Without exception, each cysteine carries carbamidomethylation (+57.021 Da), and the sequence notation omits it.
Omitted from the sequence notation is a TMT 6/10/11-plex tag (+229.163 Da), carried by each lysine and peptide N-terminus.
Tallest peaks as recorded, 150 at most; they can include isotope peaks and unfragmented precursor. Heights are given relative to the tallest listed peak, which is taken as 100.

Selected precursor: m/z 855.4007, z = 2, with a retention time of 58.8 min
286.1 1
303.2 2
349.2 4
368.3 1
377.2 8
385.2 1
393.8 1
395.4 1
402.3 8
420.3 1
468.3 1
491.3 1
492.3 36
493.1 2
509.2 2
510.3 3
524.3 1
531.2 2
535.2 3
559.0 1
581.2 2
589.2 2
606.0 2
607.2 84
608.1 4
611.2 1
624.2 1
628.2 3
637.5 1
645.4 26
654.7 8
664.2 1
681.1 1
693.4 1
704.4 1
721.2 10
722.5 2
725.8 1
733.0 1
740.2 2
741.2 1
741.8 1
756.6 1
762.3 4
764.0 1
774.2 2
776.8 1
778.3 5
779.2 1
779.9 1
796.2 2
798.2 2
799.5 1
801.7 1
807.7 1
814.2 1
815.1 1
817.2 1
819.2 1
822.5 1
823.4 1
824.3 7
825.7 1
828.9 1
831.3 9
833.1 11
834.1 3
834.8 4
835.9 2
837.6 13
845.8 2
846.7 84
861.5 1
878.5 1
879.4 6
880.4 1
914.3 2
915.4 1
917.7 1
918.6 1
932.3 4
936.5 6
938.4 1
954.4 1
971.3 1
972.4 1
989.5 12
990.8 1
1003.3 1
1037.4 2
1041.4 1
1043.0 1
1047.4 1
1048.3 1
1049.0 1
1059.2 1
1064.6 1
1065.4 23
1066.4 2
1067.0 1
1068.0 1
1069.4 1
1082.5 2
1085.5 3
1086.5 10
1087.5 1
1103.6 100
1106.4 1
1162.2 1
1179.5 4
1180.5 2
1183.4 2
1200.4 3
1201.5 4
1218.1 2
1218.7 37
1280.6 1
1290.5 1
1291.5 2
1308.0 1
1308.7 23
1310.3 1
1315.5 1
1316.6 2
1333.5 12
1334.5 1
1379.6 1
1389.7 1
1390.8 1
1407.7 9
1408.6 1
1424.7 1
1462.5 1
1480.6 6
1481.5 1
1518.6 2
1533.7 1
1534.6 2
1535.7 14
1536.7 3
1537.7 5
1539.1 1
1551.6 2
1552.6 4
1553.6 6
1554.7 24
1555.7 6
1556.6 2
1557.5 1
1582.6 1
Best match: FDDNGTGENEVQR
Confidence in the match: confident
Mods: only the fixed ones
Theoretical neutral mass: 1708.7855 Da
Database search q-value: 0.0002
From protein: 26S proteasome regulatory subunit 7 (PAPYR_10543, A0ABQ8U9I3)
Residues: 327-339
Taxon: Paratrimastix pyriformis
Annotated peaks: 303.2 (y2); 349.2 (a1); 377.2 (b1); 402.3 (y3); 492.3 (b2); 493.1 (b2 isotope); 531.2 (y4); 607.2 (b3); 608.1 (b3 isotope); 628.2 (y5-NH3); 645.4 (y5); 721.2 (b4); 774.2 (y6); 778.3 (b5); 779.2 (b5 isotope); 831.3 (y7); 846.7 (prec-H2O++); 879.4 (b6); 880.4 (b6 isotope); 932.3 (y8); 936.5 (b7); 989.5 (y9); 1065.4 (b8); 1066.4 (b8 isotope); 1085.5 (y10-H2O); 1086.5 (y10-NH3); 1087.5 (y10-NH3 isotope); 1103.6 (y10); 1179.5 (b9); 1180.5 (b9 isotope); 1200.4 (y11-H2O); 1201.5 (y11-NH3); 1218.7 (y11); 1308.7 (b10); 1316.6 (y12-NH3); 1333.5 (y12); 1334.5 (y12 isotope); 1407.7 (b11); 1408.6 (b11 isotope); 1535.7 (b12); 1536.7 (b12 isotope)

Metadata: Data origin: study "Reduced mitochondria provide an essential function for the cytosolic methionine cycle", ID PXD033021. Sampled organism(s): Paratrimastix pyriformis. Sample details: material: cells; tmt channels: differential centrifugation subcellular fractions (LOPIT). The digestion used trypsin. Fragmentation was carried out by CID, with Orbitrap Fusion as the instrument. Fragment masses are of low resolution, good to about 0.5 m/z.